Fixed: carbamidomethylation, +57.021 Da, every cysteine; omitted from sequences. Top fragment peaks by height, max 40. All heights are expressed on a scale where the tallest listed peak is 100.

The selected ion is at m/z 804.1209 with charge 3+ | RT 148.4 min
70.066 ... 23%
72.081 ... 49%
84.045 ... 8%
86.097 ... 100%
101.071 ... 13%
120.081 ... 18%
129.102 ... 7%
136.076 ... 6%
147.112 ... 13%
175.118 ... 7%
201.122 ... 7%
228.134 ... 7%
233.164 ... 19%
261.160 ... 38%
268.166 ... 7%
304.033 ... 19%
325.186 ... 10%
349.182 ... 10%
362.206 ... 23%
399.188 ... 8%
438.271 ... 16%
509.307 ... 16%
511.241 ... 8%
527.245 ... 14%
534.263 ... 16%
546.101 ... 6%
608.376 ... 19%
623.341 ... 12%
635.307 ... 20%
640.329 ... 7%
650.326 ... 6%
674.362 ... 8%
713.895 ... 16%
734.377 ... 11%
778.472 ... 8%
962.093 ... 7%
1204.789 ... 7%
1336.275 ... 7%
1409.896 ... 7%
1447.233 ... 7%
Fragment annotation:
- y1, 175.118
- y3, 349.182
- y5, 534.263
- y6, 635.307
- y7, 734.377
- b3, 325.186
- b4, 438.271
- b5, 509.307
- b6, 608.376
- b8, 778.472
- y14-H2O++, 674.362
- internal-VT, 201.122
- internal-AVG, 228.134
- internal-GLP, 268.166
- immonium P, 70.066
- immonium V, 72.081
- immonium Q-NH3, 84.045
- immonium L/I, 86.097
- immonium Q, 101.071
- immonium F, 120.081
Match: NPILAVGLPIGLGVASGFVTGQSSR
Confidence in the match: fairly high, 90%
Elemental formula: C108H180N30O32; Calculated monoisotopic mass: 2409.3380 Da; Precursor error: +1.2 ppm; Bonds covered: 10 of 24; Source protein: Benzodiazapine receptor (CNAG_06453, J9VW34); Residues: 14-38

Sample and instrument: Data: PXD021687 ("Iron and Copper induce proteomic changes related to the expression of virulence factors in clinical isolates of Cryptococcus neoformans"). Sample organism: Cryptococcus neoformans VNI. Sample details: strain: clinical isolate 2807 (VNI); material: cytoplasmic protein extract of yeast cells; medium: minimal medium. Proteins were digested with trypsin. Measured on Q Exactive HF.